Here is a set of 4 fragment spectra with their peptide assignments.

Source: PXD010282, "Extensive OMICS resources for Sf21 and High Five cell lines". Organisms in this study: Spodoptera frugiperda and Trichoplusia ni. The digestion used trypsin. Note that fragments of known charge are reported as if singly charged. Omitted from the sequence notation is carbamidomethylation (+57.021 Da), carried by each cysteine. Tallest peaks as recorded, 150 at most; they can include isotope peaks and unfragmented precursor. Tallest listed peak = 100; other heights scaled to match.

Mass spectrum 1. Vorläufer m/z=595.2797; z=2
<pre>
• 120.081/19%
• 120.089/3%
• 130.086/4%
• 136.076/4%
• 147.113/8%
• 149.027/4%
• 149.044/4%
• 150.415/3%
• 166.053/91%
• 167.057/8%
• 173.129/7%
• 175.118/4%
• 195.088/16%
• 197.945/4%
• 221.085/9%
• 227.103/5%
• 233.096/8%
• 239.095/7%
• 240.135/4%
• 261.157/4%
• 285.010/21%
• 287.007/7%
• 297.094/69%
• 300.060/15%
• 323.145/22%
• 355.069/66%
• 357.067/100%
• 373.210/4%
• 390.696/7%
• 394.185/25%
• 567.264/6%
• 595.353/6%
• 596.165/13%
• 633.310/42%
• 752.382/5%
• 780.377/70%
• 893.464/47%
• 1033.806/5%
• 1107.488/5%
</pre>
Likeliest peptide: GHQAPAAFLMM[Oxidation] 0.95
Mods: oxidation on M11; Monoisotopic mass: 1188.5420 Da; Explained intensity: 58%; Cleavages seen: 7 of 10; Cleavage: one end was not made by the enzyme; Stretches of unproven order: G1-H2, P5-A7
Matched peaks:
120.081	immonium F
166.053	y1
167.057	y1 isotope
195.088	b2
233.096	y2-CH4SO
240.135	int(APA)
297.094	y2
323.145	b3
390.696	b8^2
394.185	b4
633.310	b7
752.382	a8
780.377	b8
893.464	b9

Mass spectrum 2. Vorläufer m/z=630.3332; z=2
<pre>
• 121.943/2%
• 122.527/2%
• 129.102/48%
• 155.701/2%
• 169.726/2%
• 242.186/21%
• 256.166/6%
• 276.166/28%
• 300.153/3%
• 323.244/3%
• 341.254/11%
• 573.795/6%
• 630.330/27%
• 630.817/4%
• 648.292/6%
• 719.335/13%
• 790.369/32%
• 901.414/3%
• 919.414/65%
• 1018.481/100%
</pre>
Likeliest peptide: LKVEAAEQN[Deamidated]TR 0.95
Mods: deamidation on N9; Monoisotopic mass: 1258.6517 Da; Explained intensity: 83%; Cleavages seen: 7 of 10; Stretches of unproven order: E7-N9, T10-R11
Matched peaks:
242.186	b2
276.166	y2
300.153	int(VEA)
323.244	b3-H2O
341.254	b3
573.795	y10^2
630.330	p^2
648.292	y5
719.335	y6
790.369	y7
901.414	y8-H2O
919.414	y8
1018.481	y9

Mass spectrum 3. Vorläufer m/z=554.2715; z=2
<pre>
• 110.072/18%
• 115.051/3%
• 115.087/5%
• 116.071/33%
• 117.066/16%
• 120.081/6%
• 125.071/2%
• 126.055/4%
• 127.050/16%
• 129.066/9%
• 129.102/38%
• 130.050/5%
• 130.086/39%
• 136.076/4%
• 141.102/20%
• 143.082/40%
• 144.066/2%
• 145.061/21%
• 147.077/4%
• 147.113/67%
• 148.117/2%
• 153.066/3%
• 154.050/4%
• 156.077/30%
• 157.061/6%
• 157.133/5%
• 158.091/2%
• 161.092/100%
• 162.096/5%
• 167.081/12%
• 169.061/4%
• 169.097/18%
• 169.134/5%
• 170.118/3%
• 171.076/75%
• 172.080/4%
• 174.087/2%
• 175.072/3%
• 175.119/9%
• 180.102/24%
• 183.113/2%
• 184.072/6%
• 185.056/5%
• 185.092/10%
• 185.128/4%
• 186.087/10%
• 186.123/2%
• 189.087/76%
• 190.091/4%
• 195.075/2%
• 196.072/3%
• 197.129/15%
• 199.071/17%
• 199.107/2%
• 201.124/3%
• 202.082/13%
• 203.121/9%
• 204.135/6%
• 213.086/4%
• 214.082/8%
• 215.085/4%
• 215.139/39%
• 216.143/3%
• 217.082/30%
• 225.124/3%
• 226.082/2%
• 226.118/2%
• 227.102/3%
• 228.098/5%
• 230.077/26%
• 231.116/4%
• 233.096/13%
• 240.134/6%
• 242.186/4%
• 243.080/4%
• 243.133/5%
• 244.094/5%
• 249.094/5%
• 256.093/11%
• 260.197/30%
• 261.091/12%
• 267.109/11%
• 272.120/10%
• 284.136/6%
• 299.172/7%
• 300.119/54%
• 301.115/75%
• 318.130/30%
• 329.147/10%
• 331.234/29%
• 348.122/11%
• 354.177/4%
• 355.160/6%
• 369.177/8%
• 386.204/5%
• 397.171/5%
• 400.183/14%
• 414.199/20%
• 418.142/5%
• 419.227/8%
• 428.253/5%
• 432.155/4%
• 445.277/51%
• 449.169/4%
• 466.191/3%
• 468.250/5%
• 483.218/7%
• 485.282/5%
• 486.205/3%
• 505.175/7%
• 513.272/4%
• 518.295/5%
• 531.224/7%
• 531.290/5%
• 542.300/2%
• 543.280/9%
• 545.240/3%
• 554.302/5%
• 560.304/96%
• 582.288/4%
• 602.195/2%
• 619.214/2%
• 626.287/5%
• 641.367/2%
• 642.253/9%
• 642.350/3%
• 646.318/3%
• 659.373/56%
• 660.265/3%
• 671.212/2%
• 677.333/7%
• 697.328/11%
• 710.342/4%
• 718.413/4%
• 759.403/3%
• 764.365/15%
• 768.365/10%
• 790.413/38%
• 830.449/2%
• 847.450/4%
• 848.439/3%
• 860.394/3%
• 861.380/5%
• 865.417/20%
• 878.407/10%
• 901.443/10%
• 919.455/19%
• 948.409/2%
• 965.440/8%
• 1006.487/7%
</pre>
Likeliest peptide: TSEMVN[Deamidated]NAIK 0.95
Mods: deamidation on N6; Monoisotopic mass: 1106.5278 Da; Explained intensity: 60%; Cleavages seen: 9 of 9; Stretches of unproven order: none
Matched peaks:
129.102	y1-H2O
130.086	y1-NH3
147.113	y1
148.117	y1 isotope
157.133	int(AI-CO)
158.091	int(NA-CO)
161.092	a2
162.096	a2 isotope
171.076	b2-H2O
172.080	b2-H2O isotope
185.128	int(AI)
186.087	int(NA)
189.087	b2
190.091	b2 isotope
199.071	int(SE-H2O)
202.082	int(N[Deamidated]N-CO)
203.121	int(MV-CO)
217.082	int(SE)
230.077	int(N[Deamidated]N)
231.116	int(MV)
233.096	int(EM-CO)
242.186	y2-H2O
243.080	int(EM-H2O)
260.197	y2
261.091	int(EM)
299.172	int(NAI)
300.119	b3-H2O
301.115	int(N[Deamidated]NA)
318.130	b3
329.147	int(VN[Deamidated]N)
331.234	y3
348.122	int(SEM)
400.183	int(VN[Deamidated]NA)
414.199	int(N[Deamidated]NAI)
428.253	y4-NH3
445.277	y4
449.169	b4
543.280	y5-NH3
560.304	y5
642.350	y6-NH3
659.373	y6
790.413	y7
901.443	y8-H2O
919.455	y8
1006.487	y9

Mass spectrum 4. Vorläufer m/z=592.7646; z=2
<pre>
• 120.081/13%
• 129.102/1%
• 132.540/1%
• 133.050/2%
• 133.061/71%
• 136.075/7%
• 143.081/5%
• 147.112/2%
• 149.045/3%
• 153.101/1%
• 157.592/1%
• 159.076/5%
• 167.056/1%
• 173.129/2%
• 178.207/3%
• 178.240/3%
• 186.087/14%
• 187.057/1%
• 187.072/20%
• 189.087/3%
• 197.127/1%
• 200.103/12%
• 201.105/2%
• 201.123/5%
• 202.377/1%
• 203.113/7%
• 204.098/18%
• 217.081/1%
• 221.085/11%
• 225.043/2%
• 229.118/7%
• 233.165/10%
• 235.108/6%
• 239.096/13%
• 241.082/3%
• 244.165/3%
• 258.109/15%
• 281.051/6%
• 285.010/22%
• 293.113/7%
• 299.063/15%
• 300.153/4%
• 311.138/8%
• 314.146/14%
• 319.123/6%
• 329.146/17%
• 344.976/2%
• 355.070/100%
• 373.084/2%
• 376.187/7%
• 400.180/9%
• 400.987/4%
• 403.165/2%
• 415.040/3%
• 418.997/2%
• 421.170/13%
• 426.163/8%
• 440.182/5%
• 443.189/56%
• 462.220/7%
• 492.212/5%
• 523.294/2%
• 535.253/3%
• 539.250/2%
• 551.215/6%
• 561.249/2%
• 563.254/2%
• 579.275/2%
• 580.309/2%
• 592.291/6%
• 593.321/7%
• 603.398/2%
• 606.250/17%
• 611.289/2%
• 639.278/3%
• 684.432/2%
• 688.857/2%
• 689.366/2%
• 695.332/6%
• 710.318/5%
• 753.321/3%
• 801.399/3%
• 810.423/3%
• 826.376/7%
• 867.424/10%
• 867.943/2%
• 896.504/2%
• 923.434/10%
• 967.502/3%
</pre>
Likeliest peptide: [Carbamyl]-AAQEYFIDAN 0.90
Mods: carbamylation on the N-terminus; Monoisotopic mass: 1183.5146 Da; Explained intensity: 42%; Cleavages seen: 8 of 9; Stretches of unproven order: A1-A2
Matched peaks:
120.081	immonium F
133.061	y1
136.075	immonium Y
186.087	b2
187.072	y2-NH3
204.098	y2
300.153	int(IDA)
314.146	b3
319.123	y3
329.146	int(AQE)
376.187	int(FID)
421.170	int(QEY)
426.163	b4-NH3
440.182	int(EYF)
443.189	b4
492.212	int(AQEY)
539.250	int(YFID)
579.275	y5
606.250	b5
753.321	b6